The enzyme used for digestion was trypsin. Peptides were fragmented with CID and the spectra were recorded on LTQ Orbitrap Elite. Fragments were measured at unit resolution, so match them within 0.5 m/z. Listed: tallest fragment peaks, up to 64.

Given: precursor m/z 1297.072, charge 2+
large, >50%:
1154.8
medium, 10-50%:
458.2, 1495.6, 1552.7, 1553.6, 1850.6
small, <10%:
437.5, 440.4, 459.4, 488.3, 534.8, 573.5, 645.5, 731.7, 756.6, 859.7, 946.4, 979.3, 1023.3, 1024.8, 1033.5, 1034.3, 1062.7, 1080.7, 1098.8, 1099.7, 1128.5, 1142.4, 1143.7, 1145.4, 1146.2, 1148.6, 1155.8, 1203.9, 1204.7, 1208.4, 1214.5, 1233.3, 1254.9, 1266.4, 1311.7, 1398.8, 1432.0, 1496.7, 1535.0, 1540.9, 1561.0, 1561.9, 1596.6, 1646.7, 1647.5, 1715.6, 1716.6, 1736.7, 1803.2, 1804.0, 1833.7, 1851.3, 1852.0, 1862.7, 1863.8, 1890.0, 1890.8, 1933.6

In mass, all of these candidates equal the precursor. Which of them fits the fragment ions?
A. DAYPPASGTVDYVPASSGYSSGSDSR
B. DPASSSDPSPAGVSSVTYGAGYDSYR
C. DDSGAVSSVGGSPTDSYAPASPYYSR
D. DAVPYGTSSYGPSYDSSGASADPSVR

Choice D (DAVPYGTSSYGPSYDSSGASADPSVR).

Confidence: 99%
Assignments:
| m/z | ion |
|---|---|
| 440.4 | y4-H2O |
| 458.2 | y4 |
| 459.4 | y4 M+1 |
| 573.5 | y5 |
| 859.7 | y9 |
| 946.4 | y10 |
| 1023.3 | b10-H2O |
| 1033.5 | y11 |
| 1148.6 | y12 |
| 1154.8 | y23²⁺ |
| 1311.7 | y13 |
| 1495.6 | y15 |
| 1496.7 | y15 M+1 |
| 1552.7 | y16 |
| 1553.6 | y16 M+1 |
| 1647.5 | b16 |
| 1715.6 | y17 |
| 1716.6 | b17-H2O |
| 1862.7 | b19 |
| 1890.0 | y19 |